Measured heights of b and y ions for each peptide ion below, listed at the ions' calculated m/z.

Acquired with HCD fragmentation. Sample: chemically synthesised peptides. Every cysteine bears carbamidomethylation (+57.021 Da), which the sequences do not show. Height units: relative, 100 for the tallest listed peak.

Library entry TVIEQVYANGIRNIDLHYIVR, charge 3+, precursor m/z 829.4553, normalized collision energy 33
<pre>
  201.123:100 = b2
  908.995:92 = y15++
  1087.079:80 = y18++
  1143.621:76 = y19++
  1022.558:71 = y17++
  958.529:63 = y16++
  800.478:38 = y6
  827.463:34 = y14++
  314.207:19 = b3
  175.119:19 = y1
  791.944:13 = y13++
  443.250:11 = b4
  734.923:9 = y12++
  915.505:7 = y7
  900.486:7 = b16++
  550.335:6 = y4
  687.394:6 = y5
  571.309:5 = b5
  400.742:5 = y6++
  670.377:5 = b6
  1018.520:4 = b9
  1142.632:4 = y9
  649.870:3 = y10++
  344.200:3 = y5++
  387.271:3 = y3
  274.187:2 = y2
  1028.589:2 = y8
  706.412:2 = y11++
</pre>

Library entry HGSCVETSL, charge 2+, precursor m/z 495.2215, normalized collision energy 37
<pre>
  442.150:100 = b4
  541.219:95 = b5
  219.134:77 = y2
  670.261:61 = b6
  132.102:61 = y1
  195.088:41 = b2
  110.071:37 = Imm-H
  282.120:23 = b3
  771.309:10 = b7
  386.158:5 = b7++
  320.182:4 = y3
  858.341:4 = b8
  271.113:3 = b5++
  221.579:3 = b4++
  335.634:1 = b6++
</pre>

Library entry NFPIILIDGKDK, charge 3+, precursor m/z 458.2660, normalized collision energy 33
<pre>
  788.451:100 = y7
  901.535:95 = y8
  562.283:89 = y5
  675.367:81 = y6
  147.113:64 = y1
  447.256:63 = y4
  556.340:39 = y10++
  262.140:20 = y2
  1014.619:19 = y9
  224.132:16 = y4++
  507.813:15 = y9++
  451.271:15 = y8++
  262.119:13 = b2
  394.729:11 = y7++
  390.235:10 = y3
  585.340:9 = b5
  472.255:9 = b4
  698.424:4 = b6
</pre>

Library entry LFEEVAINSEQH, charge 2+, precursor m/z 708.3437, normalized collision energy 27
<pre>
  798.374:100 = y7
  156.077:65 = y1
  261.160:55 = b2
  727.337:47 = y6
  897.442:43 = y8
  614.253:42 = y5
  1155.528:41 = y10
  519.245:24 = b4
  390.202:23 = b3
  1026.485:23 = y9
  689.350:17 = b6
  500.210:14 = y4
  284.135:13 = y2
  413.178:9 = y3
  618.313:8 = b5
</pre>

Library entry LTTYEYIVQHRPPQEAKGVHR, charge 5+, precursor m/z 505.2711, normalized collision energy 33
<pre>
  706.387:100 = y12++
  639.018:90 = y16+++
  819.950:80 = y14++
  770.416:78 = y13++
  546.969:78 = y14+++
  682.033:78 = y17+++
  584.664:48 = y15+++
  637.857:42 = y11++
  471.260:40 = y12+++
  736.387:39 = y18+++
  468.268:34 = y4
  559.807:33 = y10++
  215.139:31 = b2
  513.947:29 = y13+++
  175.119:27 = y1
  876.492:18 = y15++
  958.024:9 = y16++
  596.363:9 = y5
  1118.607:9 = y10
  796.442:8 = y7
  511.281:8 = y9++
  501.265:8 = b12+++
  770.070:6 = y19+++
  312.178:6 = y2
  737.723:5 = b19+++
  411.246:4 = y3
  619.316:4 = b15+++
  234.638:3 = y4++
</pre>

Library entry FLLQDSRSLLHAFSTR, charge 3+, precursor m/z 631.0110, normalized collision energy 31
<pre>
  815.937:100 = y14++
  759.395:46 = y13++
  581.304:30 = y5
  637.852:29 = y11++
  261.160:28 = b2
  359.685:19 = y6++
  695.365:18 = y12++
  872.479:16 = y15++
  718.363:15 = y6
  510.267:13 = y4
  1173.663:13 = b10
  1060.579:11 = b9
  175.119:10 = y1
  831.447:5 = y7
  655.864:5 = b11++
  363.199:4 = y3
  691.383:3 = b12++
  1031.563:3 = y9
  474.251:3 = b8++
  808.433:3 = b14++
  374.244:3 = b3
  947.495:3 = b8
  860.462:2 = b7
  276.167:2 = y2
  416.227:1 = y7++
</pre>

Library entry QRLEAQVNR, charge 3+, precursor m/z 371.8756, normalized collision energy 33
<pre>
  388.230:100 = y3
  527.294:98 = b4
  175.119:67 = y1
  289.162:56 = y2
  598.331:34 = b5
  516.289:32 = y4
  285.167:25 = b2
  587.326:20 = y5
  398.251:10 = b3
  726.389:9 = b6
  264.150:5 = b4++
  299.669:4 = b5++
  194.619:3 = y3++
  716.369:3 = y6
  143.087:1 = b2++
  829.453:1 = y7
</pre>

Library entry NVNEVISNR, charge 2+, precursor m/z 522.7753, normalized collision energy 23
<pre>
  831.432:100 = y7
  214.119:41 = b2
  489.278:31 = y4
  588.346:23 = y5
  376.194:20 = y3
  717.389:19 = y6
  457.204:13 = b4
  556.273:11 = b5
  416.220:6 = y7++
  175.119:5 = y1
  465.754:5 = y8++
  669.357:5 = b6
  328.162:5 = b3
  289.162:3 = y2
</pre>

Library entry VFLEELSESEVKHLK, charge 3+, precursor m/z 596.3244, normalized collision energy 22
<pre>
  770.914:100 = y13++
  247.144:31 = b2
  714.372:27 = y12++
  844.449:19 = y14++
  649.851:11 = y11++
  585.330:4 = y10++
  360.228:4 = b3
  528.788:3 = y9++
  397.256:1 = y3
  489.271:1 = b4
  485.272:1 = y8++
  420.751:1 = y7++
  618.313:1 = b5
  147.113:1 = y1
  1056.568:1 = y9
  840.494:1 = y7
  260.197:1 = y2
  525.351:1 = y4
  624.419:1 = y5
  731.397:1 = b6
  969.536:1 = y8
  1169.652:1 = y10
  764.388:1 = b13++
  820.930:1 = b14++
  312.713:1 = y5++
  1298.695:1 = y11
  1527.769:1 = b13
</pre>

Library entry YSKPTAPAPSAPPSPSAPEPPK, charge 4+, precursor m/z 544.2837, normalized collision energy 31
<pre>
  341.218:100 = y3
  567.314:62 = y5
  552.290:56 = y11++
  648.335:45 = b6
  411.721:38 = y8++
  822.436:37 = y8
  816.425:35 = b8
  373.198:28 = b7++
  284.160:27 = y5++
  244.166:25 = y2
  725.372:22 = b15++
  725.383:22 = y7
  536.277:19 = b11++
  1006.520:16 = y10
  638.351:15 = y6
  804.407:14 = b17++
  1071.547:14 = b11
  909.468:10 = y9
  408.716:10 = b8++
  147.113:7 = y1
  679.851:6 = y14++
  631.325:6 = y13++
  379.198:6 = b3
  676.846:5 = b14++
  1103.573:5 = y11
  763.896:4 = y16++
  319.679:4 = y6++
  251.103:4 = b2
  476.250:4 = b4
  584.803:4 = b12++
  470.261:4 = y4
  799.415:3 = y17++
  324.671:3 = b6++
  503.764:3 = y10++
  577.298:3 = b5
  1000.510:2 = b10
  633.330:2 = b13++
  171.113:2 = y3++
</pre>

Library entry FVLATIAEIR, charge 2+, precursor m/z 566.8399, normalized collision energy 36
<pre>
  702.414:100 = y6
  773.452:82 = y7
  247.144:81 = b2
  886.536:76 = y8
  175.119:62 = y1
  288.203:45 = y2
  488.283:23 = y4
  601.367:22 = y5
</pre>

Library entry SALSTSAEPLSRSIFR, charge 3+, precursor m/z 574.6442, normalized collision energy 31
<pre>
  725.886:100 = y13++
  682.370:46 = y12++
  631.846:33 = y11++
  782.428:29 = y14++
  159.076:20 = b2
  588.330:19 = y10++
  175.119:12 = y1
  272.160:11 = b3
  552.812:10 = y9++
  488.290:10 = y8++
  359.193:4 = b4
  600.815:2 = b12++
</pre>